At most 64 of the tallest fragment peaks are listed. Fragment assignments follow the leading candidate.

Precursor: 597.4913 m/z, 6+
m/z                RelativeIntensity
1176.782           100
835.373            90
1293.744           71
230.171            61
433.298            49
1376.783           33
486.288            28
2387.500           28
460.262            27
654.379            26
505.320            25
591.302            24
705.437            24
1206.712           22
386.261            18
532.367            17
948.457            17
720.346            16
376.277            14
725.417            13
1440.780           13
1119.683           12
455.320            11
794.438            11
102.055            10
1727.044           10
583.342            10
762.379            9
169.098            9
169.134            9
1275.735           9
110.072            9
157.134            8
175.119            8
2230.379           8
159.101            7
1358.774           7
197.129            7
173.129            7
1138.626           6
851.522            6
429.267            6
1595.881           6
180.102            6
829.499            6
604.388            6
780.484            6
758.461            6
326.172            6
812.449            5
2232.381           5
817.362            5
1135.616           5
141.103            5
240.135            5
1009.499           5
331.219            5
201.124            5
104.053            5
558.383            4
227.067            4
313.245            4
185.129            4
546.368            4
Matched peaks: 505.320 y2; 604.388 y3; 705.437 y4; 429.267 b2; 486.288 b3; 583.342 b4; 654.379 b5; 725.417 b6; 812.449 b7; 1595.881 b12; 794.438 b7-H2O; 102.055 Imm-E; 230.171 cleaved tag
Putative peptide: [TMT6plex]-AQGPAASAEEPK[TMT6plex]PVEAPAANSDQTVTVK[TMT6plex]E, 90%
Monoisotopic mass: 3578.9037 Da
Error: +0.1 ppm
Bonds covered: 10 of 28
Measured neutral mass: 3578.904 Da
Stretches of unproven order: A1-Q2, A8-K12, P13-V25, K28-E29

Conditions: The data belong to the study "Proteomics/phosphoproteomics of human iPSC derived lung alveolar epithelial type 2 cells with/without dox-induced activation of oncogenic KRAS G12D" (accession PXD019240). This one is from Homo sapiens. For digestion, trypsin was used. Run on Q Exactive HF-X. Note that fragments of known charge are reported as if singly charged.